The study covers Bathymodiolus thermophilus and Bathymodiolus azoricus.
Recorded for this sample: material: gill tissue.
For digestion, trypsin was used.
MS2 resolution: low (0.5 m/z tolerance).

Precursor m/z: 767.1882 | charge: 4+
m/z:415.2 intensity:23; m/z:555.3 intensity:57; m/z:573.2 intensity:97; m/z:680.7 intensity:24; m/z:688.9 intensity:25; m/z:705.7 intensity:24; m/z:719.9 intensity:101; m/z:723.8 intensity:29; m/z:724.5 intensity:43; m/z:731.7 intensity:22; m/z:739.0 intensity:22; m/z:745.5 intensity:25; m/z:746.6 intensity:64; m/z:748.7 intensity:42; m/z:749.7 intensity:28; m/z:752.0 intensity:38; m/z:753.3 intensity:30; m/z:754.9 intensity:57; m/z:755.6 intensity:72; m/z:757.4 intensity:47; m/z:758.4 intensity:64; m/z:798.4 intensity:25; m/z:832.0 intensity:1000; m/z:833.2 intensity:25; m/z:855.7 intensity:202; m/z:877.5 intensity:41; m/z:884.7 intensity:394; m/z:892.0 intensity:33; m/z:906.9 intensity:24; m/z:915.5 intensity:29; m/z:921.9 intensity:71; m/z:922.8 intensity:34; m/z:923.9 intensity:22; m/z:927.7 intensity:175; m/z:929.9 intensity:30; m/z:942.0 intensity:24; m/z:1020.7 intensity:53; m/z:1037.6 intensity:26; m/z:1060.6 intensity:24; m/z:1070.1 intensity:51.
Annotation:
b(4)+ 415.2
b(6)-H2O+ 555.3
b(6)+ 573.2
b(8)+ 757.4
y(24)+++ 832.0
y(25)+++ 855.7
y(26)+++ 884.7
y(17)++ or y(27)+++ 927.7
y(19)++ 1020.7
y(20)++ 1070.1
Candidate peptides: {"GDIESAPSAVVDATPIVVLHKPLITNLPAK": "90%"}
Monoisotopic mass: 3064.7172 Da
Bond coverage: 6 of 29
Measured neutral mass: 3064.724 Da
Order not shown by the fragments: G1-E4, P7-S8, A9-V10, D12-K30